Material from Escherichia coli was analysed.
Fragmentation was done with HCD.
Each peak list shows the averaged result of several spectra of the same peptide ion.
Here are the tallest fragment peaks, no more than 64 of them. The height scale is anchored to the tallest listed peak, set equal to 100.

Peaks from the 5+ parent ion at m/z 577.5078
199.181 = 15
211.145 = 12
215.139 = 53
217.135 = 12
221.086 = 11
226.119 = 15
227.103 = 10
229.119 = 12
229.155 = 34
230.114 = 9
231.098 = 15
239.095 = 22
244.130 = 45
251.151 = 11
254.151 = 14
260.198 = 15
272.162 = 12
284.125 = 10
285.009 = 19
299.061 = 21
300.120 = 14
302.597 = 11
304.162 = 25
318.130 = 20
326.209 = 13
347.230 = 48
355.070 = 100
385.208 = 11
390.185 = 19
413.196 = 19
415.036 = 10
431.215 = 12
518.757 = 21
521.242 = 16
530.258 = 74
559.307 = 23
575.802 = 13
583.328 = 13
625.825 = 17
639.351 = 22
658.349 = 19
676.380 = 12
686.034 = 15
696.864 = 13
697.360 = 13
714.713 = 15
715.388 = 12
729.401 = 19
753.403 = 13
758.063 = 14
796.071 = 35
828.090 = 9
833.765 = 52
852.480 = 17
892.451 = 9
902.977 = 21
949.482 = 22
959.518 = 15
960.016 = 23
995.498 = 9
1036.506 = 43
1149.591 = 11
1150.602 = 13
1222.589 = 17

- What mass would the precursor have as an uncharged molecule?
  2882.503 Da = 5 × (m/z − 1.00728).

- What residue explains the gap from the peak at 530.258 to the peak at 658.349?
  Peak-to-peak difference 128.091; matches lysine (K), residue mass 128.095.

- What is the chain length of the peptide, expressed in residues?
  26 residues.

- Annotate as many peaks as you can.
  254.15 -> b3-H2O | 272.16 -> b3 | 304.16 -> y2 | 518.76 -> y9++ | 530.26 -> y4 | 639.35 -> y11++ | 658.35 -> y5 | 696.86 -> y12++ | 697.36 -> y12++ isotope | 714.71 -> y19+++ | 753.40 -> y13++ | 796.07 -> y21+++ | 833.77 -> y22+++ | 892.45 -> y7 | 902.98 -> y16++ | 949.48 -> y8 | 959.52 -> y17++ | 960.02 -> y17++ isotope | 1036.51 -> y9 | 1149.59 -> y10 | 1150.60 -> y10 isotope

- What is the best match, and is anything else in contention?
  AVTLLDESHLDALLDKLSGYAKPEER, high

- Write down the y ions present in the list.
  y2, y4, y5, y7, y8, y9, y10, y11, y12, y13, y16, y17, y19, y21 and y22.